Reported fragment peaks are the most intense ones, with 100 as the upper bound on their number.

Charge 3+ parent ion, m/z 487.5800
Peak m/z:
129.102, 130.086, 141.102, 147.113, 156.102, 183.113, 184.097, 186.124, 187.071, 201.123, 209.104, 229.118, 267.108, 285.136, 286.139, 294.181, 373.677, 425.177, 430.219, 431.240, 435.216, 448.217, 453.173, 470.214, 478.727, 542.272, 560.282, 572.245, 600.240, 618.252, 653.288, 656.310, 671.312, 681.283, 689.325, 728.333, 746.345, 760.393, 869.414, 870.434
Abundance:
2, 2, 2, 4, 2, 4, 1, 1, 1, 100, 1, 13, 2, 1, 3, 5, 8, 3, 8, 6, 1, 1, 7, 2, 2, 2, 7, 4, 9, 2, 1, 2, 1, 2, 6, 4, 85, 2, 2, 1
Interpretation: HAPDGLTITNEHR (65%); or other (35%)
Observed mass: 1459.718 Da
Peak assignments:
- 656.310: y5
- 870.434: y7
- 209.104: b2
Likely interfering peptide: DLGEEHFK (2+), giving y1 147.113, b2 229.118, b3 286.139, y2 294.181, y3 431.240, y4 560.282, b6 681.283, y5 689.325, y6 746.345

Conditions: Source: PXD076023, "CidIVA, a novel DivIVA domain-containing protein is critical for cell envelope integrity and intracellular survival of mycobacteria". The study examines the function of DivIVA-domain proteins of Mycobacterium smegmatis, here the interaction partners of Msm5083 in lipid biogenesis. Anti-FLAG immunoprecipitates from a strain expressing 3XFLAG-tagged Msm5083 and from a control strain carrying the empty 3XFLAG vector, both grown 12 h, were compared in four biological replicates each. FLAG immunoprecipitation from cell lysates; reduction with TCEP, alkylation with iodoacetamide, trypsin digestion 16 h at 37 °C, C18 cleanup; LC-MS/MS on Orbitrap, Proteome Discoverer results. Experimental condition: organism: Mycobacterium smegmatis; material: cell lysate immunoprecipitate; treatment: anti-FLAG pull-down; time: 12 h growth. Digest: trypsin. Fragmentation by HCD; spectra measured on orbitrap.